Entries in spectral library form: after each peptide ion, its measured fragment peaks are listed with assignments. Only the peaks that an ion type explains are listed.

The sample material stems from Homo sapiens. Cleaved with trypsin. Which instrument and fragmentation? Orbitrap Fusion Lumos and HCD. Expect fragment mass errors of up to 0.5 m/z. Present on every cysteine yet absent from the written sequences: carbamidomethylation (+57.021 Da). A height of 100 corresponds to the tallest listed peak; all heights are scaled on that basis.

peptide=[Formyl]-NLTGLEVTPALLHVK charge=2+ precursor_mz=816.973
{143.13, 7} [b1];{147.10, 7} [y1]
{228.14, 17} [a2 or y2-18];{246.19, 7} [y2]
{256.05, 37} [b2];{329.18, 5} [a3]
{339.21, 34} [b3-18];{357.17, 20} [b3]
{358.13, 6} [b3+i];{383.24, 28} [y3]
{384.17, 8} [y3+i];{396.17, 100} [b4-18]
{414.20, 46} [b4];{415.12, 6} [b4+i]
{496.34, 17} [y4];{509.26, 7} [b5-18]
{527.32, 31} [b5];{528.33, 6} [b5+i]
{609.40, 8} [y5];{638.33, 9} [b6-18]
{656.26, 16} [b6];{657.24, 6} [b6+i]
{680.52, 7} [y6];{777.50, 65} [y7]
{778.52, 19} [y7+i];{856.46, 5} [b8]
{861.54, 8} [y8-17];{878.57, 54} [y8]
{879.58, 22} [y8+i];{960.60, 9} [y9-17]
{977.65, 54} [y9];{978.66, 21} [y9+i]
{1088.67, 15} [y10-18];{1106.73, 66} [y10]
{1107.71, 30} [y10+i];{1219.75, 13} [y11]
{1220.88, 8} [y11+i];{1276.81, 39} [y12]
{1277.81, 29} [y12+i];{1377.83, 8} [y13]
{1378.88, 6} [y13+i]
Assignment confidence: 85%